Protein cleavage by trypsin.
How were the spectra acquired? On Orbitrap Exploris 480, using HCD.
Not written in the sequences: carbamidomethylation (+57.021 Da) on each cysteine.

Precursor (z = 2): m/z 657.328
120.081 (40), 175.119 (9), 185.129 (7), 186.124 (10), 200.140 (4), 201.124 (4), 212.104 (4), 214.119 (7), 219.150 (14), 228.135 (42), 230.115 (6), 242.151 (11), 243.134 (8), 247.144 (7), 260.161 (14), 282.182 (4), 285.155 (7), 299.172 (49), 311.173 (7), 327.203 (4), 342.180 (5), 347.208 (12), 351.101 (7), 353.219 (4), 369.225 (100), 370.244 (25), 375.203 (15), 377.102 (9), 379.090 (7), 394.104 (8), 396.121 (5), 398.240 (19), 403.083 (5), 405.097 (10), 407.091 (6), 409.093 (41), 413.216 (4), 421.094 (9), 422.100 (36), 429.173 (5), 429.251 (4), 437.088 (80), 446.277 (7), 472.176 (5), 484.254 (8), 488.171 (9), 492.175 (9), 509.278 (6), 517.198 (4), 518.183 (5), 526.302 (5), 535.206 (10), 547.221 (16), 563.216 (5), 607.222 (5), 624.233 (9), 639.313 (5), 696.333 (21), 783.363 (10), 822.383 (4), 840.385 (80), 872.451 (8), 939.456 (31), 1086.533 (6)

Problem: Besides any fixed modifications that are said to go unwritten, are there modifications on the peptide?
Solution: No, none to report.

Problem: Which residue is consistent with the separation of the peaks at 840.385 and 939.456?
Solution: With a residue mass of 99.068, valine (V) matches the gap of 99.071.

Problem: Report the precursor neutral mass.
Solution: 1312.641 Da, the result of (m/z minus 1.00728) times 2.

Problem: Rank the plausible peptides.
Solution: GGLFVGSPDDPPR
Probability correct: 99%
Next best: none close

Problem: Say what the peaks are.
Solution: 175.119 -> y1, 369.225 -> y3, 484.254 -> y4, 696.333 -> y6, 783.363 -> y7, 840.385 -> y8, 939.456 -> y9, 1086.533 -> y10, 228.135 -> b3, 375.203 -> b4, 822.383 -> y8-H2O, 200.140 -> a3, 347.208 -> a4, 120.081 -> immonium F

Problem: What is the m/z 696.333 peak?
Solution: m/z 696.333 corresponds to y6, i.e. the last 6 residues (PDDPPR), charge 1+.